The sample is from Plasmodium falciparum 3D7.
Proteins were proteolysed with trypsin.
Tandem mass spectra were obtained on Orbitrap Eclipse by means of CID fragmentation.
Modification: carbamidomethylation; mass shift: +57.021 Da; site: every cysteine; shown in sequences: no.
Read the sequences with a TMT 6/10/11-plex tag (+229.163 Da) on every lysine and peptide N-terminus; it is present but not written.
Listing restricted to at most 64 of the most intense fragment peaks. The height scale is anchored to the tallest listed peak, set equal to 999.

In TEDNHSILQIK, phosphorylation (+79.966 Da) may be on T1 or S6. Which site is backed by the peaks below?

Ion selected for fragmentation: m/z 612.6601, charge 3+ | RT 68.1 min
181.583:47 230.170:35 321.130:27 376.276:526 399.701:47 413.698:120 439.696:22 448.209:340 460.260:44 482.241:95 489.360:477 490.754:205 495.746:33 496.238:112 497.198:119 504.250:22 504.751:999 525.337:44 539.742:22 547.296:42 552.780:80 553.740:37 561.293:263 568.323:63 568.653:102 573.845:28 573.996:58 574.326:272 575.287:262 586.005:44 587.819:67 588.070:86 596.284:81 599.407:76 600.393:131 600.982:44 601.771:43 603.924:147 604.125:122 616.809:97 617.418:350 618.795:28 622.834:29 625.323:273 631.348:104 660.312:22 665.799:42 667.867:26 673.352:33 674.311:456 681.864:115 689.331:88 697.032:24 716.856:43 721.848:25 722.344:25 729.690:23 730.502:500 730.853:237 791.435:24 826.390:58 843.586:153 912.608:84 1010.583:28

The assignment to S6 agrees with b5++ at 413.698, y7++ at 574.326 and b3 at 575.287, while the assignment to T1 does not. S6 is the site: TEDNHS[Phospho]ILQIK.

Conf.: very strong
Assigned peaks: whole tag 230.170 | y1 376.276 | b5++ 413.698 | b6-H3PO4++ 448.209 | b2 460.260 | y2 489.360 | b6++ 497.198 | b7-H3PO4++ 504.751 | y7-H3PO4++ 525.337 | a3 547.296 | b7++ 553.740 | b8-H3PO4++ 561.293 | y7++ 574.326 | b3 575.287 | y3-H2O 599.407 | y3-NH3 600.393 | b8-NH3++ 601.771 | y3 617.418 | y8-NH3++ 622.834 | b9-H3PO4++ 625.323 | y8++ 631.348 | b9-NH3++ 665.799 | b9++ 674.311 | b10-H3PO4++ 681.864 | b4 689.331 | b10-H2O++ 721.848 | b10-NH3++ 722.344 | y4 730.502 | b10++ 730.853 | b5 826.390 | y5 843.586 | y6-H3PO4 912.608 | y6 1010.583